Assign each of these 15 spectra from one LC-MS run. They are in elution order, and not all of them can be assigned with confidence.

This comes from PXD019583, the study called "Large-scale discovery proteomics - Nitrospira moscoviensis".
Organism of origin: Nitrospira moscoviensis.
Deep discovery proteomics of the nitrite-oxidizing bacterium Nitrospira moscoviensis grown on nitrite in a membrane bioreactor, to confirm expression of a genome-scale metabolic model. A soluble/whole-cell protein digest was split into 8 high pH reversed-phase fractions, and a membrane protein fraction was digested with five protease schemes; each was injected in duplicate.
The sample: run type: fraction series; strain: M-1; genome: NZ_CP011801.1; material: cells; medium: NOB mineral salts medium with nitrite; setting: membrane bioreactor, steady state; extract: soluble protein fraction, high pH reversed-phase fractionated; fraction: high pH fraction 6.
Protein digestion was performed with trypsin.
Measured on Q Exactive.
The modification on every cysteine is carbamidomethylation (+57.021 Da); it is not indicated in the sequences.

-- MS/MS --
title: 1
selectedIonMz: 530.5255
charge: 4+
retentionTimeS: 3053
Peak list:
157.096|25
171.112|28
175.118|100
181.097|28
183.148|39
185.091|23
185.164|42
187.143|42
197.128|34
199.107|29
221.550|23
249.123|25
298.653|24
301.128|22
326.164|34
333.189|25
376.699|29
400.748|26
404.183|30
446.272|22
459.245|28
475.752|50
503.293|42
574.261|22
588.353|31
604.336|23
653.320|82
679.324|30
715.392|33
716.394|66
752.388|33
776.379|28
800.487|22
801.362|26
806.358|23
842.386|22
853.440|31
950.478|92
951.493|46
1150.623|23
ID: LTQPLDHYSIPTVGHHFR with an M+1 precursor
Certainty: 0.90
Peak labels: 175.118 = y1 | 459.245 = y3 | 298.653 = y4(2+) | 653.320 = y5 | 752.388 = y6 | 376.699 = y6(2+) | 853.440 = y7 | 950.478 = y8 | 475.752 = y8(2+) | 1150.623 = y10 | 197.128 = b2-18 | 187.143 = a2 | 157.096 = internal-VG | 171.112 = internal-PT-28 | 181.097 = internal-PT-18 | 199.107 = internal-PT | 301.128 = internal-HY

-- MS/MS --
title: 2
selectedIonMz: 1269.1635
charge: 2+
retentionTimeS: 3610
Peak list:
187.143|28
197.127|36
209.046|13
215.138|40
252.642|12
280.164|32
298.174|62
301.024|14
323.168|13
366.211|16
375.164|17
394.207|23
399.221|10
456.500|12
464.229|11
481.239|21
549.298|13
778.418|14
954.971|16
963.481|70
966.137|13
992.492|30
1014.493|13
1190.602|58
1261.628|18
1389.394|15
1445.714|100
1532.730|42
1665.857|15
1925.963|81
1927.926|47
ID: TLVPVTPGPAASPSAPTPASSTSSSLR with an M+1 precursor
Certainty: 0.90
Peak labels: 549.298 = y5 | 992.492 = y10 | 1190.602 = y12 | 1261.628 = y13 | 1445.714 = y15 | 1532.730 = y16 | 1925.963 = y21 | 963.481 = y21(2+) | 215.138 = b2 | 954.971 = y21-17(2+) | 197.127 = b2-18 | 187.143 = a2 | 280.164 = internal-PVT-18 | 298.174 = internal-PVT | 323.168 = internal-PGPA | 394.207 = internal-PGPAA | 481.239 = internal-PGPAAS

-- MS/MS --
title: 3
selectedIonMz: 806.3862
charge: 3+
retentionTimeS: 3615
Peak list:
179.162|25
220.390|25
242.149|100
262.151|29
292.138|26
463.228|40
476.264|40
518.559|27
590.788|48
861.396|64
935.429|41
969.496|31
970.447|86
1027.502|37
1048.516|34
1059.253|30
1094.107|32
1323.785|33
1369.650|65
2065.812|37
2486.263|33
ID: APGHLAFPSNQDLADRFDSSGGR with an M+2 precursor
Certainty: 0.60
Peak labels: 463.228 = y5 | 590.788 = y11(2+) | 861.396 = y16(2+) | 970.447 = y18(2+) | 476.264 = b5 | 292.138 = internal-PGH

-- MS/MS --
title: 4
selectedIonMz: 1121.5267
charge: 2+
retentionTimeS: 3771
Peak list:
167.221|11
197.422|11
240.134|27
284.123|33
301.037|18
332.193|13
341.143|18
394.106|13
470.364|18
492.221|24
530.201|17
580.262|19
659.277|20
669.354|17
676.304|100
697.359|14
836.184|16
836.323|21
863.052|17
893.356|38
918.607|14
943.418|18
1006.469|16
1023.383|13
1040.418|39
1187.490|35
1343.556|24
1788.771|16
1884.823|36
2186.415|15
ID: VEKPGEGSLGVFFGCPSCNAK with an M+2 precursor
Certainty: 0.90
Peak labels: 332.193 = y3 | 492.221 = y4 | 676.304 = y6 | 893.356 = y8 | 1040.418 = y9 | 1187.490 = y10 | 1006.469 = y19(2+) | 659.277 = y6-17 | 284.123 = internal-PGE | 341.143 = internal-PGEG | 530.201 = internal-PSCNA

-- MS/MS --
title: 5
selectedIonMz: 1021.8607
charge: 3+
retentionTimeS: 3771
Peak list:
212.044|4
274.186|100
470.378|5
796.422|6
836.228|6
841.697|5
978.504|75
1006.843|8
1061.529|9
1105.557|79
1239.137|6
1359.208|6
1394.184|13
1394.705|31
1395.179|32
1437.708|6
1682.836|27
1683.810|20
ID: TAPVAEARPPDPAPVRPQSQSVFCIDVR with an M+3 precursor
Certainty: 0.60
Peak labels: 274.186 = y2 | 978.504 = y17(2+) | 796.422 = b8 | 1105.557 = b11 | 1394.184 = b26(2+)

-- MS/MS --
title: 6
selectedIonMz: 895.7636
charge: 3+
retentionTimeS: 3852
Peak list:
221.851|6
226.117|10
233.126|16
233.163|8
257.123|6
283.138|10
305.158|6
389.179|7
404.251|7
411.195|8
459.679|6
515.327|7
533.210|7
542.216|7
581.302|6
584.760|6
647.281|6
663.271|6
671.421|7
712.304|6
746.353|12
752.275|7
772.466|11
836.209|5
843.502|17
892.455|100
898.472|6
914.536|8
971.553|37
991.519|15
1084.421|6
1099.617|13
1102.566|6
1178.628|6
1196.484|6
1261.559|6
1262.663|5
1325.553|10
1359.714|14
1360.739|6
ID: M(ox)ESHNHPSFIEPYQGAATGVGGILR with an M+1 precursor
Certainty: 0.90
Peak labels: 515.327 = y5 | 671.421 = y7 | 772.466 = y8 | 843.502 = y9 | 914.536 = y10 | 971.553 = y11 | 1099.617 = y12 | 1262.663 = y13 | 1359.714 = y14 | 752.275 = b6 | 542.216 = b9(2+) | 1325.553 = b11 | 663.271 = b11(2+) | 459.679 = b8-18(2+) | 533.210 = b9-18(2+) | 1261.559 = b11-64 | 257.123 = internal-QGA | 389.179 = internal-PYQ

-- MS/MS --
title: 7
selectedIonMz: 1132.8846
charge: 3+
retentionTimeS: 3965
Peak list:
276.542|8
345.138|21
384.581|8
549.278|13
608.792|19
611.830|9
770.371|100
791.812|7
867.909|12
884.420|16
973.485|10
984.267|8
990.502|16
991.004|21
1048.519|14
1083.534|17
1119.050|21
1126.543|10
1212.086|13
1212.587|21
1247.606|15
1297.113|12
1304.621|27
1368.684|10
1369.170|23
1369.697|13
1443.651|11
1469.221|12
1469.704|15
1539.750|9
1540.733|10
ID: TGADLSNKNAWAADVIIDHSVPGNENRPNYR with an M+2 precursor
Certainty: 0.75
Other candidates: TGADLSN(deam)KNAWAADVIIDHSVPGNENRPNYR with an M+1 precursor [0.10]; TGADLSNKN(deam)AWAADVIIDHSVPGNENRPNYR with an M+1 precursor [0.05]
Peak labels (top candidate): 549.278 = y4 | 608.792 = y10(2+) | 1539.750 = y13 | 770.371 = y13(2+) | 884.420 = y15(2+) | 990.502 = y17(2+) | 1083.534 = y19(2+) | 1119.050 = y20(2+) | 1212.086 = y21(2+) | 1247.606 = y22(2+) | 1304.621 = y23(2+) | 1368.684 = y24(2+) | 1469.221 = y26(2+) | 345.138 = b4 | 1126.543 = precursor-17(3+) | 991.004 = y17(2+) 13C | 1212.587 = y21(2+) 13C

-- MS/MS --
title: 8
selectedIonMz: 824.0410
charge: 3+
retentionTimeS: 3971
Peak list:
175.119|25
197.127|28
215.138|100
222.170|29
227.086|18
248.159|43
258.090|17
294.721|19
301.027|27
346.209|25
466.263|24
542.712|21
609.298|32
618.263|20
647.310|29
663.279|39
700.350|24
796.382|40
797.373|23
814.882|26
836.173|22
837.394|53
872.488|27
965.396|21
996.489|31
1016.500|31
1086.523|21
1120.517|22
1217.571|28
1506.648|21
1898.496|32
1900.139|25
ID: EIWDRHPCCAFTVSQDFATK with an M+2 precursor
Certainty: 0.90
Peak labels: 248.159 = y2 | 466.263 = y4 | 796.382 = y7 | 996.489 = y9 | 700.350 = b5 | 837.394 = b6 | 663.279 = b10(2+) | 215.138 = a2

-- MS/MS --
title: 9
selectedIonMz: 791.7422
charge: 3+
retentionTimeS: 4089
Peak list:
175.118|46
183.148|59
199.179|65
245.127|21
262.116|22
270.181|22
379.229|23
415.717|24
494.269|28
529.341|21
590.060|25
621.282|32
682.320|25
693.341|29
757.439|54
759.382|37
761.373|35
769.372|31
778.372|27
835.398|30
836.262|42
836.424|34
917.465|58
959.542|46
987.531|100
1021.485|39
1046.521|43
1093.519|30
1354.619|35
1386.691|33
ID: IHRPDGTPLPLEECPMAIGLR with an M+1 precursor
Certainty: 0.90
Peak labels: 175.118 = y1 | 529.341 = y5 | 757.439 = y7 | 917.465 = y8 | 1046.521 = y9 | 693.341 = y12(2+) | 987.531 = b9 | 494.269 = b9(2+) | 759.382 = b7-18 | 959.542 = a9

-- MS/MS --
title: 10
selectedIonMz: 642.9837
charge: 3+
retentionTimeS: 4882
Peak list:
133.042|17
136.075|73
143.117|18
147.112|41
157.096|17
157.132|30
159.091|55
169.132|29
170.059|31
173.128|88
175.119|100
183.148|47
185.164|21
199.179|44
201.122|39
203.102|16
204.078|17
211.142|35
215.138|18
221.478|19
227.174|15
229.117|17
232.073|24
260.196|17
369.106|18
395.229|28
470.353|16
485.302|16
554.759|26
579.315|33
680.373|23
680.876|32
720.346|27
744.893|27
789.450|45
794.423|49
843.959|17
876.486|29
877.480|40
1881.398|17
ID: TVCAFGDAEVSPIMSTLK with an M+1 precursor
Certainty: 0.90
Peak labels: 147.112 = y1 | 260.196 = y2 | 579.315 = y5 | 789.450 = y7 | 395.229 = y7(2+) | 876.486 = y8 | 201.122 = b2 | 173.128 = a2 | 133.042 = C(cam) immonium

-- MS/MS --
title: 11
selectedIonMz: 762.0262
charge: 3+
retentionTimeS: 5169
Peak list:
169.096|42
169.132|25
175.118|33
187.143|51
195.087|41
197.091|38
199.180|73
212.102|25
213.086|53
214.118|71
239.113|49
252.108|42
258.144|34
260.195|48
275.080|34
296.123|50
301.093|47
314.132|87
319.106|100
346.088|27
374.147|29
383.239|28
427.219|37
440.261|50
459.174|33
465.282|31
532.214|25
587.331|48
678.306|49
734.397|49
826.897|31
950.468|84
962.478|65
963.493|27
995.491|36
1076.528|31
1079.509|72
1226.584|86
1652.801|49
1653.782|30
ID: VNCSAVPDTLFESEFFGHVK with an M+1 precursor
Certainty: 0.99
Peak labels: 383.239 = y3 | 440.261 = y4 | 587.331 = y5 | 734.397 = y6 | 950.468 = y8 | 1079.509 = y9 | 1226.584 = y10 | 1652.801 = y14 | 826.897 = y14(2+) | 214.118 = b2 | 374.147 = b3 | 532.214 = b5 | 197.091 = b2-17 | 258.144 = internal-SAV | 296.123 = internal-PDT-18 | 301.093 = internal-CSA-18 | 314.132 = internal-PDT | 319.106 = internal-CSA | 427.219 = internal-PDTL

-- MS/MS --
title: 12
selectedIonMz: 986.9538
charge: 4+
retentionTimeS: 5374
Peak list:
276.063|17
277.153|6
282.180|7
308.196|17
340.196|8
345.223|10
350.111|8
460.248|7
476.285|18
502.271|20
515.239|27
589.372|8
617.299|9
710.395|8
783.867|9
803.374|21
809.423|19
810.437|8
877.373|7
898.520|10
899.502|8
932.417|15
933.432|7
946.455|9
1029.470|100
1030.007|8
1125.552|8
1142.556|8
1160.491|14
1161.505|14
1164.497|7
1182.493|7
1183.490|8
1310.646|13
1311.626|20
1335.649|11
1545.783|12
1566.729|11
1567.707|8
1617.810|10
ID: DCGQTSIFGDAMAGHETPAHAATPPLPAIPEWDQAQR with an M+1 precursor
Certainty: 0.85
Peak labels: 502.271 = y4 | 617.299 = y5 | 803.374 = y6 | 932.417 = y7 | 1029.470 = y8 | 515.239 = y8(2+) | 1142.556 = y9 | 1310.646 = y11 | 809.423 = y14(2+) | 276.063 = b2 | 282.180 = internal-LPA | 308.196 = internal-PPL | 476.285 = internal-PPLPA | 589.372 = internal-PPLPAI

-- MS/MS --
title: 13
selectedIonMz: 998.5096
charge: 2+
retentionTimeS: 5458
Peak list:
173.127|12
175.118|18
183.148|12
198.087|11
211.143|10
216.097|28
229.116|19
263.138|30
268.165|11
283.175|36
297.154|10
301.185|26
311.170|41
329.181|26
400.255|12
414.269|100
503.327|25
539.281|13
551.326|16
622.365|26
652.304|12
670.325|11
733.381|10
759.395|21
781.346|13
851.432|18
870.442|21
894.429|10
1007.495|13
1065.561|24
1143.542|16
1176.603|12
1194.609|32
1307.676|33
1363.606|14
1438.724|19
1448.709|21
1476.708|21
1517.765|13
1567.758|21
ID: AGSIVEMIETLNDAHPGLK with an M+1 precursor
Certainty: 0.99
Peak labels: 414.269 = y4 | 551.326 = y5 | 622.365 = y6 | 851.432 = y8 | 1065.561 = y10 | 1194.609 = y11 | 1307.676 = y12 | 1438.724 = y13 | 1567.758 = y14 | 216.097 = b3 | 329.181 = b4 | 1176.603 = y11-18 | 198.087 = b3-18 | 311.170 = b4-18 | 539.281 = b6-18 | 670.325 = b7-18 | 301.185 = a4 | 229.116 = internal-VE | 268.165 = internal-PGL

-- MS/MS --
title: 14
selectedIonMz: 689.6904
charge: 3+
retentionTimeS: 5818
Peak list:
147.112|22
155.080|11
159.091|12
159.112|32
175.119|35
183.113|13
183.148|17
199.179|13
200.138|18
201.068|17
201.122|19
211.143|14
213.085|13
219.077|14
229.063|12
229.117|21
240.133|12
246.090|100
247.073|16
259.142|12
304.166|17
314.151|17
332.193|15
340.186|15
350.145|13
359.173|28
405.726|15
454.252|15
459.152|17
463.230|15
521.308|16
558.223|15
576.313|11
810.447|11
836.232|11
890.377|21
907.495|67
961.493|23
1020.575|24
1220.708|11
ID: MNLLDMETVLPHDLINAK
Certainty: 0.90
Peak labels: 147.112 = y1 | 332.193 = y3 | 810.447 = y7 | 405.726 = y7(2+) | 907.495 = y8 | 454.252 = y8(2+) | 1020.575 = y9 | 1220.708 = y11 | 246.090 = b2 | 359.173 = b3 | 200.138 = y2-18 | 201.122 = y2-17 | 229.063 = b2-17 | 183.148 = internal-LP-28 | 211.143 = internal-LP | 219.077 = internal-DM-28 | 229.117 = internal-LD | 247.073 = internal-DM | 350.145 = internal-PHD | 463.230 = internal-LPHD | 576.313 = internal-PHDLI

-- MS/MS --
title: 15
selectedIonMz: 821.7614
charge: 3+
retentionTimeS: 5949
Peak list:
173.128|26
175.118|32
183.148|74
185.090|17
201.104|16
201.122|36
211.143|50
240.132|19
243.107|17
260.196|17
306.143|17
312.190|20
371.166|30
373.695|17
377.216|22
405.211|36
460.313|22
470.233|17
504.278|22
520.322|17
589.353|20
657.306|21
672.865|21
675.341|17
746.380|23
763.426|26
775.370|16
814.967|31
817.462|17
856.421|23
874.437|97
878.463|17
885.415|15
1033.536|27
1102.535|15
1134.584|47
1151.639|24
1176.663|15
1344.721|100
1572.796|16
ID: VTGFVGGGAQPM(ox)PLTSEEVESLLK with an M+1 precursor
Certainty: 0.90
Peak labels: 260.196 = y2 | 460.313 = y4 | 589.353 = y5 | 817.462 = y7 | 1033.536 = y9 | 1134.584 = y10 | 1344.721 = y12 | 672.865 = y12(2+) | 201.122 = b2 | 405.211 = b4 | 504.278 = b5 | 675.341 = b8 | 746.380 = b9 | 874.437 = b10 | 240.132 = b3-18 | 856.421 = b10-18 | 173.128 = a2 | 377.216 = a4 | 183.148 = internal-PL-28 | 211.143 = internal-PL | 243.107 = internal-GGGA | 306.143 = internal-TGF | 312.190 = internal-PLT | 657.306 = internal-PLTSEE